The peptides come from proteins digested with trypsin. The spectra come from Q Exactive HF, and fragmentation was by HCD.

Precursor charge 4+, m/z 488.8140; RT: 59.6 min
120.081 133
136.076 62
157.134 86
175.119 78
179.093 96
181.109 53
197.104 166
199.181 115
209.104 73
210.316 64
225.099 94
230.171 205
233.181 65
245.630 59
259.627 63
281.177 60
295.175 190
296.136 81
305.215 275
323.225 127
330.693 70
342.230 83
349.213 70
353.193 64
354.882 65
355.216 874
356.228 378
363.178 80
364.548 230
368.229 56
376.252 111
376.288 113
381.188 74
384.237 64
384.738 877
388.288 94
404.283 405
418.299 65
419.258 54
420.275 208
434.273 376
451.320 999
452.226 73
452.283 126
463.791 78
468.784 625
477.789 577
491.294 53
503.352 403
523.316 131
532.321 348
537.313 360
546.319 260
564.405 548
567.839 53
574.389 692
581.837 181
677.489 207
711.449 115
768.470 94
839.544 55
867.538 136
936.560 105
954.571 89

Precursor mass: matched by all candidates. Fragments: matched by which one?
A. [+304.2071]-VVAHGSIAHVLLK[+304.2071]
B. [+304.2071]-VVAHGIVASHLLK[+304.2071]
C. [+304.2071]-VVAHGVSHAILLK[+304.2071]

C - [+304.2071]-VVAHGVSHAILLK[+304.2071].

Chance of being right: 0.99
Fragment assignments: y1+ at 451.320; y2+ at 564.405; y3+ at 677.489; b1+ at 404.283; b2+ at 503.352; b3+ at 574.389; b4+ at 711.449; b4++ at 356.228; b5+ at 768.470; b5++ at 384.738; b6+ at 867.538; b6++ at 434.273; b7+ at 954.571; b7++ at 477.789; b8++ at 546.319; b8+++ at 364.548; b9++ at 581.837; b7-H2O+ at 936.560; b7-H2O++ at 468.784; b8-H2O++ at 537.313; a1+ at 376.288; a6+ at 839.544; internal AH-CO at 181.109; internal SH-CO at 197.104; internal AH at 209.104; internal SH at 225.099; internal SHA at 296.136; internal HGVS at 381.188; whole tag at 305.215